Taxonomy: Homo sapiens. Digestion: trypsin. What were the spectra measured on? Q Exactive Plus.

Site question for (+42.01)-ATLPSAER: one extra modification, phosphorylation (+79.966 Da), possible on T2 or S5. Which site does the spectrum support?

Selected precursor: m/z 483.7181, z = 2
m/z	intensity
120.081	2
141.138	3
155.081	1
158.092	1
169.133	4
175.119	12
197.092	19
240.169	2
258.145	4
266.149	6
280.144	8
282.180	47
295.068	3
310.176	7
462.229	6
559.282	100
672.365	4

Localized to T2: (+42.01)-AT(+79.97)LPSAER. Ion evidence (y5^2 at 280.144, y4 at 462.229 and y5 at 559.282) fits T2, not S5.

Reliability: confident
Fragment annotation: 559.282 y5; 197.092 b2-H3PO4; 175.119 y1; 280.144 y5^2; 310.176 b3-H3PO4; 462.229 y4; 672.365 y6; 295.068 b2; 158.092 y1-NH3